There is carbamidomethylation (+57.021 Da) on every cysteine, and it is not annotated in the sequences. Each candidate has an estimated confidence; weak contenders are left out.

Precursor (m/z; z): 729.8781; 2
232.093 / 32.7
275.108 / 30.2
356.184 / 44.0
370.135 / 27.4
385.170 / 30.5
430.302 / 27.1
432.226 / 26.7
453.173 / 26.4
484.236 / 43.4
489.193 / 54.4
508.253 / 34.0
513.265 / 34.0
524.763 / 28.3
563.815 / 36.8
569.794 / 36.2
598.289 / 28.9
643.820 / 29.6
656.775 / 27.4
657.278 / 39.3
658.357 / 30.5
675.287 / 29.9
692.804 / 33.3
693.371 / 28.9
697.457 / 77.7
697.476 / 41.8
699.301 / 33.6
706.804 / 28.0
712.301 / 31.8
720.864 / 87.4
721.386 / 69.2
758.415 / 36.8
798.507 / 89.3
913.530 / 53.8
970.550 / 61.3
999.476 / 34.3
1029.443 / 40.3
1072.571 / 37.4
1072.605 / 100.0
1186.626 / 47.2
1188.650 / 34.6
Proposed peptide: GSGADTGDTPAVLAVK
Confidence: 0.90
Modifications: none; Elemental formula: C61H103N17O24; Mass error: +3.7 ppm; Matched intensity: 36%; Bonds covered: 6 of 15; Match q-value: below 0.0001; Precursor neutral mass: 1457.742 Da; Stretches of unproven order: G1-A4, D5-T6, P10-V12, L13-K16
Labelled peaks: y4+ = 430.302; y7+ = 697.457; y8+ = 798.507; y9+ = 913.530; y10+ = 970.550; y12+ = 1186.626; b6+ = 489.193; b12+ = 1029.443; b5-H2O+ = 370.135; prec-H2O++ = 720.864; internal-DTPA = 385.170

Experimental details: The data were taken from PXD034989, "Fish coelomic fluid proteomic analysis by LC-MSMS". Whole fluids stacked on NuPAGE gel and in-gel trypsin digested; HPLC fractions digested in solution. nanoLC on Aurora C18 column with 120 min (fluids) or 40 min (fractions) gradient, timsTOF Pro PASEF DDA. The protease here was trypsin. Acquisition instrument: timsTOF Pro.